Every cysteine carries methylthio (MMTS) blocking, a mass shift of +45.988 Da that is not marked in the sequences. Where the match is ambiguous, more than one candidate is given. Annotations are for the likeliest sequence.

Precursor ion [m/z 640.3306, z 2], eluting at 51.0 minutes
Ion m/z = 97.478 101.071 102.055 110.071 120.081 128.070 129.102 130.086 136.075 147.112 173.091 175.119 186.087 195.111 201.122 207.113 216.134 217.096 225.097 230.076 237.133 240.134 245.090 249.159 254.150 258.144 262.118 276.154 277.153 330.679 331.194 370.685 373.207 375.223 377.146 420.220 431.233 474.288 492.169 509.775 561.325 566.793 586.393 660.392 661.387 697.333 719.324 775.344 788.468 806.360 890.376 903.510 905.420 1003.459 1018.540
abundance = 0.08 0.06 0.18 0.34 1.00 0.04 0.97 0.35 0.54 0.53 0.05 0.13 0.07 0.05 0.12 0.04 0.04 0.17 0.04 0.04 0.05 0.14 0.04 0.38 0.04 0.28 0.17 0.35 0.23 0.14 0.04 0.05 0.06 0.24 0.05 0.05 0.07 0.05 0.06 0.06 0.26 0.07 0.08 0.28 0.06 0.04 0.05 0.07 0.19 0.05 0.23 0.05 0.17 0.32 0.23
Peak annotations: 147.112 is y1 +K, 276.154 is y2 +E, 375.223 is y3 +V, 474.288 is y4 +V, 561.325 is y5 +S, 660.392 is y6 +V, 903.510 is y8 +DK, 1018.540 is y9 +D, 509.775 is y9^2+, 566.793 is y10^2+ +N, 262.118 is b2 +FN, 377.146 is b3 +D, 492.169 is b4 +D, 719.324 is b6 +KV, 806.360 is b7 +S, 905.420 is b8 +V, 129.102 is y1-H2O, 130.086 is y1-NH3, 258.144 is y2-H2O, 245.090 is b2-NH3, 230.076 is int ND, 102.055 is immonium E, 120.081 is immonium F
Sequences that fit:
- FNDDKVSVVEK (99%)
Modified residues: none
Chemical formula: C56H90N14O20
Monoisotopic mass: 1278.6456 Da
Error: +0.8 ppm
Bonds covered: 10 of 10
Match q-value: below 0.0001
Source protein: Ubiquitin carboxyl-terminal hydrolase 6 (UBP6, P43593)
Residues: 464-474
Species: Saccharomyces cerevisiae
Precursor neutral mass: 1278.647 Da

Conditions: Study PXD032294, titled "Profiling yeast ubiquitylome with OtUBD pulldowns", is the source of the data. The sample material stems from Saccharomyces cerevisiae. Recorded for this sample: material: whole cell lysate, affinity pulldown eluate; medium: YPD; time: mid-exponential phase. Proteins were proteolysed with trypsin. Spectra from Q Exactive.